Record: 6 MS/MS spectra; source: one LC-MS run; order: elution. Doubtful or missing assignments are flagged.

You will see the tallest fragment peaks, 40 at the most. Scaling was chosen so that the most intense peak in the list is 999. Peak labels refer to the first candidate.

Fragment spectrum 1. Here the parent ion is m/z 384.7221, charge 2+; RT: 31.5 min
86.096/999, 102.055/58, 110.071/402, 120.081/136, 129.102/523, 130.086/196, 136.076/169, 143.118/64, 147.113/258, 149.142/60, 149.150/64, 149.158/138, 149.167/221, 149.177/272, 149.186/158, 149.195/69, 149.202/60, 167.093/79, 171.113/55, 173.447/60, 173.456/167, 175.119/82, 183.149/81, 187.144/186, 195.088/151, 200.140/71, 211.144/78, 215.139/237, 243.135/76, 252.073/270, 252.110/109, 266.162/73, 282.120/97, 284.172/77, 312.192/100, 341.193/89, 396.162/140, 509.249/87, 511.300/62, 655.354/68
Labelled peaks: {"Imm-L/I": 86.096, "Imm-H": 110.071, "y1-18": 129.102, "y1-17": 130.086, "y1": 147.113, "a2": 200.140, "y2-18": 266.162, "y2": 284.172, "y3": 341.193, "y6": 655.354}
Possible sequences:
1. INSIGHK [0.65]
2. something else [0.35]

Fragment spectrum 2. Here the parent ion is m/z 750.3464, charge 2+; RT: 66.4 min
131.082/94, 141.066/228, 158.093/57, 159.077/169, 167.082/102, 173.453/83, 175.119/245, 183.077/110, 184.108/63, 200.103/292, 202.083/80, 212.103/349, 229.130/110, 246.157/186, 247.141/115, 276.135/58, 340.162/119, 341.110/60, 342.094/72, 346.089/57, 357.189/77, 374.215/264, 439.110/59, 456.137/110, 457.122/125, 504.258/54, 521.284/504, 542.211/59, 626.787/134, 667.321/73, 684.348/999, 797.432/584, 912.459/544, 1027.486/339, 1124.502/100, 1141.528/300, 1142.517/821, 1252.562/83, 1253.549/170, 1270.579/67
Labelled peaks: {"a2": 131.082, "b2-18": 141.066, "y1-17": 158.093, "b2": 159.077, "y1": 175.119, "internal-AQ": 200.103, "b3-18": 212.103, "y2-17": 229.130, "y2": 246.157, "internal-FQ": 276.135, "b4-18": 340.162, "internal-N(deam)DD": 346.089, "y3-17": 357.189, "y3": 374.215, "y4-17": 504.258, "y4": 521.284, "y10-18^2": 626.787, "y5-17": 667.321, "y5": 684.348, "y6": 797.432, "y7": 912.459, "y8": 1027.486, "y9-18": 1124.502, "y9": 1142.517, "y10-18": 1252.562, "y10-17": 1253.549, "y10": 1270.579}
Possible sequences:
1. GTAQN(deam)DDIYFQAR [0.95]
PTMs: deamidation on N5; Elemental formula: C64H94N18O24; Calculated monoisotopic mass: 1498.6688 Da; Cleavages seen: 11 of 12; Order not shown by the fragments: G1-T2

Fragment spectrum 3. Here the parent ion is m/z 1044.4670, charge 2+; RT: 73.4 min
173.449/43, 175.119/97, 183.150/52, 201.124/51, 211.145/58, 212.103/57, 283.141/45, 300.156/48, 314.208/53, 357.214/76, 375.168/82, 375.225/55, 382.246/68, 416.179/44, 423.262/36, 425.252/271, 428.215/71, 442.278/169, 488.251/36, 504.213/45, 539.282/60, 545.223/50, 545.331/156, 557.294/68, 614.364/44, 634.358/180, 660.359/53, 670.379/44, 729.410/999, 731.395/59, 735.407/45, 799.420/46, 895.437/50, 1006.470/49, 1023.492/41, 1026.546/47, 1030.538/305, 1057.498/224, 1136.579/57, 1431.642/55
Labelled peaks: {"b3-18": 283.141, "b4": 416.179, "y3": 423.262, "b5": 545.223, "y5": 634.358, "y6": 735.407, "y7": 895.437, "y8-17": 1006.470, "y8": 1023.492, "y9": 1136.579}
Possible sequences:
1. N(deam)GKDEDEYIQC(cam)TPNYLK [0.80]
2. something else [0.20]

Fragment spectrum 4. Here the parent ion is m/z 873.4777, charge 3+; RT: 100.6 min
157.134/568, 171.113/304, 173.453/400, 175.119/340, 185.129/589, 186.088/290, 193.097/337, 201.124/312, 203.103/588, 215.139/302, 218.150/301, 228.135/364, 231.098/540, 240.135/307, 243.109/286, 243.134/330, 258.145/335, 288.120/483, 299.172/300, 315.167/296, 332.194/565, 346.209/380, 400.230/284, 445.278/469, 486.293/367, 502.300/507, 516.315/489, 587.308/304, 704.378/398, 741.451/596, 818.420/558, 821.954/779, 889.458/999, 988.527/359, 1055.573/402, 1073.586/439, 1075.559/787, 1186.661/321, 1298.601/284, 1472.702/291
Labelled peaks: {"internal-AL-28": 157.134, "internal-GI": 171.113, "internal-AL": 185.129, "internal-GQ": 186.088, "y2-17": 201.124, "internal-IE-28": 215.139, "y2": 218.150, "internal-LN": 228.135, "internal-LSG-18": 240.135, "internal-GQG": 243.109, "internal-IE": 243.134, "internal-LSG": 258.145, "internal-LGQ": 299.172, "y3-17": 315.167, "y3": 332.194, "y4": 445.278, "y5": 516.315, "y7": 704.378, "b7": 741.451, "y8": 818.420, "y9": 889.458, "y10": 988.527, "b11-18": 1055.573, "b11": 1073.586, "y11": 1075.559, "b12": 1186.661}
Possible sequences:
1. KLSGIEISTGSLGQGLSVANGMALNAK at M+2 [0.90]
PTMs: none; Elemental formula: C111H194N32O38S; Calculated monoisotopic mass: 2615.3953 Da; Cleavages seen: 12 of 26; Protein match: Transketolase, thiamine diphosphate binding domain protein (tkt, D5RFZ0); Order not shown by the fragments: K1-I7, S8-S11, G13-L16, G21-M22, A26-K27

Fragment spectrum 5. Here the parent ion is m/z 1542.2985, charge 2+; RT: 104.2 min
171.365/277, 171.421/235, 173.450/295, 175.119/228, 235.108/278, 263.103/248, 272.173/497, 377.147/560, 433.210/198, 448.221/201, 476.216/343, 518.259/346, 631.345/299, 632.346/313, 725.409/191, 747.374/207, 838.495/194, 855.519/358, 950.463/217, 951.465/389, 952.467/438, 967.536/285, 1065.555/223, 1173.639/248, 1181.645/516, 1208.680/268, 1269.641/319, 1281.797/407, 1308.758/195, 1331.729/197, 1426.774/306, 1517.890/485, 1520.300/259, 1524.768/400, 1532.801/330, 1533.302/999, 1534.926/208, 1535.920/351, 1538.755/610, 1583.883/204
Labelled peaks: {"y1": 175.119, "y2": 272.173, "internal-NYGL": 448.221, "y7-17": 725.409, "y8-17": 838.495, "y8": 855.519, "y9-17": 967.536, "y21^2": 1181.645, "y11-17": 1208.680, "y14-17": 1517.890, "precursor-18^2": 1532.801, "precursor-17^2": 1533.302, "y14": 1534.926, "y14 M+1": 1535.920}
Possible sequences:
1. GSNYGLENTLNQQEPIVQIELGASVRPR at M+1 [0.45]
2. something else [0.55]

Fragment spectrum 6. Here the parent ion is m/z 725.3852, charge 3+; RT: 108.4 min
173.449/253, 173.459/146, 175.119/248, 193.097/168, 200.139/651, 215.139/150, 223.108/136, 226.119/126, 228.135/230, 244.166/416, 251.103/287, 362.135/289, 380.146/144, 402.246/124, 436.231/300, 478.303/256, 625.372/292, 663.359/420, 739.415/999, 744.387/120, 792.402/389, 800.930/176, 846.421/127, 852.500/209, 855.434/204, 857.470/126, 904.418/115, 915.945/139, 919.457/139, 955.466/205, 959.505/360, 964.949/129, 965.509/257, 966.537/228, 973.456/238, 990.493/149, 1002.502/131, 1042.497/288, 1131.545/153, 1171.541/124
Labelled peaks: {"y1": 175.119, "b2-18": 226.119, "y3": 402.246, "y12^2": 744.387, "y13^2": 800.930, "y14^2": 857.470, "y16^2": 965.509}
Possible sequences:
1. DKSELLMIVDLERNDLNR at M+1 [0.90]
PTMs: none; Elemental formula: C91H157N27O32S; Calculated monoisotopic mass: 2172.1209 Da; Cleavages seen: 6 of 17; Protein match: Anthranilate synthase component 1 (pabB, D5RFM2); Order not shown by the fragments: D1-K2, S3-E4, M7-D15, L16-N17

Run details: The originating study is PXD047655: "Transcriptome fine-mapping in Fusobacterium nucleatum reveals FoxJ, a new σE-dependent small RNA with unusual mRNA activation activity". This sample is of Fusobacterium nucleatum subsp. nucleatum ATCC 23726 origin. The sample: strain: ATCC 23726; material: cells; genome: NZ_CP028109.1. Digestion of the proteins employed trypsin. Fragmentation: HCD; instrument: Orbitrap Fusion.